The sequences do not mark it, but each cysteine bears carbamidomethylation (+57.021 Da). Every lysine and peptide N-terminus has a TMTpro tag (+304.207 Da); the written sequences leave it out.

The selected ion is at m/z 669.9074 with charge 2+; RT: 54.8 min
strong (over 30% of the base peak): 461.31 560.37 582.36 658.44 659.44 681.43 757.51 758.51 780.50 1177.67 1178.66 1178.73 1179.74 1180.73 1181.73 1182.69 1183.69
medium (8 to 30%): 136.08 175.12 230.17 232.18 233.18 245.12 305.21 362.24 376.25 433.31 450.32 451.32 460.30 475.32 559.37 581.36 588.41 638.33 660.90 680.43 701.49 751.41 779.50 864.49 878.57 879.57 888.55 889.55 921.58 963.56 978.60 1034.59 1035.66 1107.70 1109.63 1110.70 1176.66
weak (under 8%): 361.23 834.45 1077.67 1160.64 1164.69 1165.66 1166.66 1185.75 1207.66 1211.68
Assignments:
175.12	y1
638.33	y6
751.41	y7
864.49	y8
963.56	y9
376.25	b1
475.32	b2
588.41	b3
701.49	b4
758.51	b5
921.58	b6
978.60	b7
1077.67	b8
1164.69	b9
245.12	y2-17
660.90	parent-18(2+)
136.08	imm Y
305.21	intact tag
Assignment: AVLIGYGVSR (high, 99%)
Modifications: only the fixed ones | Monoisotopic mass: 1337.7992 Da | Error: +0.8 ppm | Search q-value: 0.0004 | Source protein: Iron-sulfur clusters transporter ABCB7, mitochondrial (Abcb7, Q61102) | Location: 191-200 | Species: Mus musculus | Measured neutral mass: 1337.800 Da

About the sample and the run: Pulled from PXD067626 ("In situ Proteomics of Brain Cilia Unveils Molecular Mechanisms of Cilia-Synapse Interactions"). organism=Mus musculus. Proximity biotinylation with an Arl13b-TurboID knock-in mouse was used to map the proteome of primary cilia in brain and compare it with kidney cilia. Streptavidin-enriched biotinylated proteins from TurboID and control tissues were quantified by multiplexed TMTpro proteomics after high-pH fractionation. Recorded for this sample: extract: streptavidin-enriched biotinylated proteins; fraction: fraction 10. Enzyme used for proteolysis: trypsin. Ion dissociation was performed by HCD.